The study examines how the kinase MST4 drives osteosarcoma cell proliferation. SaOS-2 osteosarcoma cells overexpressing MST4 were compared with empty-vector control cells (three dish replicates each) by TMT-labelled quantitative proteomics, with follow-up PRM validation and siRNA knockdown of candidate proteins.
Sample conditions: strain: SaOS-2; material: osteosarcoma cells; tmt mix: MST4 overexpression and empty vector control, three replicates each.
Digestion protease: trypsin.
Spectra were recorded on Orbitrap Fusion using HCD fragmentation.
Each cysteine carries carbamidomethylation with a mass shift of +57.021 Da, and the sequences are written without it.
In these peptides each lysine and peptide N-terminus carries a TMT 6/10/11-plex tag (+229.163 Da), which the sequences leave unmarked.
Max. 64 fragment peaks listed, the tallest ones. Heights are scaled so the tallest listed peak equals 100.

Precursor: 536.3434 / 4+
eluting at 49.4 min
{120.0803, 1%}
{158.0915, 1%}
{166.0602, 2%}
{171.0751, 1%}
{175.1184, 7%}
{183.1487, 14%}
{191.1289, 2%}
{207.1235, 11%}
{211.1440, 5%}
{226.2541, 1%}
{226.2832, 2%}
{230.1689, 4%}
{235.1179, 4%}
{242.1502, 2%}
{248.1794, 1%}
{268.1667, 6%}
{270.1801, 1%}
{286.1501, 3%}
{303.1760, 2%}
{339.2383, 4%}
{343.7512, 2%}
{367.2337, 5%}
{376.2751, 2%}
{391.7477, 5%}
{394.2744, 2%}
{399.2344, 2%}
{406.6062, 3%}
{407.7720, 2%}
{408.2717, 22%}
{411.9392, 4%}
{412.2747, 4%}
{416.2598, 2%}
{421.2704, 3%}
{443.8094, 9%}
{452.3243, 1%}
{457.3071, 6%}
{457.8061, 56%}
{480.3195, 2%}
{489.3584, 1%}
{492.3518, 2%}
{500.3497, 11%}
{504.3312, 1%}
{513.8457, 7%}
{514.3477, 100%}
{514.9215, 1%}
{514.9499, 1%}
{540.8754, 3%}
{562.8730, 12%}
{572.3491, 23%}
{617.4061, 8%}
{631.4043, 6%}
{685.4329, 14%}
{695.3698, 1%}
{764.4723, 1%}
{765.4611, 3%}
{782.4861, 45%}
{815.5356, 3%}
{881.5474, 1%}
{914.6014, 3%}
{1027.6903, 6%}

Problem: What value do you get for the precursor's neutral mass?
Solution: M = (m/z − 1.00728) × 4 = 2141.344 Da.

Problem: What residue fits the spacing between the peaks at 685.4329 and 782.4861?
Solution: The spacing of 97.0532 matches proline (P), whose residue mass is 97.0528.

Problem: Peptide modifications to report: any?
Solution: No, there is none to report.

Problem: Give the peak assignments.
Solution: 175.1184 is y1+ +R; 303.1760 is y2+ +Q; 416.2598 is y3+ +I; 572.3491 is y5+ +GV; 685.4329 is y6+ +L; 782.4861 is y7+ +P; 391.7477 is y7++; 881.5474 is y8+ +V; 343.7512 is b2++ +VK; 815.5356 is b3+ +E; 408.2717 is b3++; 914.6014 is b4+ +V; 457.8061 is b4++; 1027.6903 is b5+ +L; 514.3477 is b5++; 562.8730 is b6++ +P; 631.4043 is b7++ +H; 421.2704 is b7+++; 158.0915 is y1-NH3+; 286.1501 is y2-NH3+; 399.2344 is y3-NH3+; 765.4611 is y7-NH3+; 183.1487 is int LP-CO; 207.1235 is int PH-CO; 211.1440 is int LP; 235.1179 is int PH; 242.1502 is int IQ; 268.1667 is int PLG; 270.1801 is int LGV; 367.2337 is int VPLG; 480.3195 is int PLGVI; 230.1689 is tag ion

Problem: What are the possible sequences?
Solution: VKEVLPHVPLGVIQR (almost certain)